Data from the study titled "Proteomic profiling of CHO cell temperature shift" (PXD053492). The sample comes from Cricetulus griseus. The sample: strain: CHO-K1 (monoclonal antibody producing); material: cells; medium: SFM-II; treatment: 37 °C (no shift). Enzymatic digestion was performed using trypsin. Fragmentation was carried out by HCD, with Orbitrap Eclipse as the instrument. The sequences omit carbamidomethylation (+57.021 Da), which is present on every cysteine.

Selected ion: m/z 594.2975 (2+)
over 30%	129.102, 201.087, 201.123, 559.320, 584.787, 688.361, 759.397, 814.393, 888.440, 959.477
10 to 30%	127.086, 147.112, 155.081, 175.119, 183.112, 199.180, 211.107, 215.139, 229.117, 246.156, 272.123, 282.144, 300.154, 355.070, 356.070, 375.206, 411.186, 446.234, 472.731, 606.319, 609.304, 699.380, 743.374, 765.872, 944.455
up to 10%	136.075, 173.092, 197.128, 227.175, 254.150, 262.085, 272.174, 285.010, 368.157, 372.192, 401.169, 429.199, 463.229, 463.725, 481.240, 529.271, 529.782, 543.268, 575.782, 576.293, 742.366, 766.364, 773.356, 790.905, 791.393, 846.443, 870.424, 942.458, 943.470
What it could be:
* EVAEAELAEAR - high
Elemental formula: C49H82N14O20 | Calculated mass: 1186.5830 Da | Intensity explained: 52% | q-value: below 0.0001 | Stretches of unproven order: A8-E9
Interpreted peaks:
* 175.119 = y1
* 246.156 = y2
* 446.234 = y4
* 559.320 = y5
* 688.361 = y6
* 759.397 = y7
* 888.440 = y8
* 959.477 = y9
* 529.782 = y10++
* 229.117 = b2
* 300.154 = b3
* 429.199 = b4
* 742.366 = b7
* 870.424 = y8-H2O
* 211.107 = b2-H2O
* 282.144 = b3-H2O
* 411.186 = b4-H2O
* 201.123 = a2
* 173.092 = int. AE-CO
* 201.087 = int. AE
* 272.123 = int. AEA
* 401.169 = int. AEAE